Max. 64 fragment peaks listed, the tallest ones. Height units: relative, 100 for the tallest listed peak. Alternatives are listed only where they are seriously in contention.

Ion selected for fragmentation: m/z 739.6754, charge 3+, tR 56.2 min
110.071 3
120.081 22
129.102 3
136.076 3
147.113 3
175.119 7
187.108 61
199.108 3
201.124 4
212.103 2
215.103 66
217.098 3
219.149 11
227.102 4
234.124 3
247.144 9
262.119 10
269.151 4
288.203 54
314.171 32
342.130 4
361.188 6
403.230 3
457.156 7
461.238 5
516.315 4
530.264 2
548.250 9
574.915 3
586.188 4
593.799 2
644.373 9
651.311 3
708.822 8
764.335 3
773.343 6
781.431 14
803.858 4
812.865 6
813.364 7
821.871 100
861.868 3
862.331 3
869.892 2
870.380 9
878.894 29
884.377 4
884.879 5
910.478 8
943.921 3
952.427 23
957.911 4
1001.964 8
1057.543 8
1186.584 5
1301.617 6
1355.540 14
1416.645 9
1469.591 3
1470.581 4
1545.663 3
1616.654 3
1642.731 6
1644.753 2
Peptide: DVVFNPEDDEFEHQLDLR, probability 99%
Mods: none; Formula: C97H141N25O35; Theoretical neutral mass: 2216.0022 Da; Precursor mass error: +1.0 ppm; Intensity explained: 87%; Bonds covered: 16 of 17; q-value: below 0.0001
Fragment ions:
* 175.12 = y1
* 288.20 = y2
* 403.23 = y3
* 516.32 = y4
* 644.37 = y5
* 781.43 = y6
* 910.48 = y7
* 1057.54 = y8
* 1186.58 = y9
* 593.80 = y9++
* 1301.62 = y10
* 651.31 = y10++
* 1416.65 = y11
* 708.82 = y11++
* 773.34 = y12++
* 1642.73 = y13
* 821.87 = y13++
* 878.89 = y14++
* 952.43 = y15++
* 1001.96 = y16++
* 215.10 = b2
* 314.17 = b3
* 461.24 = b4
* 764.34 = y12-H2O++
* 812.87 = y13-H2O++
* 813.36 = y13-NH3++
* 869.89 = y14-H2O++
* 870.38 = y14-NH3++
* 943.92 = y15-NH3++
* 187.11 = a2
* 199.11 = PE-CO internal
* 212.10 = NP internal
* 219.15 = VF-CO internal
* 227.10 = PE internal
* 234.12 = FN-CO internal
* 247.14 = VF internal
* 262.12 = FN internal
* 342.13 = PED internal
* 361.19 = VFN internal
* 457.16 = PEDD internal
* 110.07 = immonium H
* 120.08 = immonium F

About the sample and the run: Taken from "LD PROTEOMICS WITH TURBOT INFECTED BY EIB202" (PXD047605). Source species: Scophthalmus maximus. Recorded for this sample: material: liver lipid droplets; time: 48 hours post-injection; treatment: PBS injection (control). The protease used was trypsin. Note that the data were acquired on Q Exactive HF with HCD fragmentation.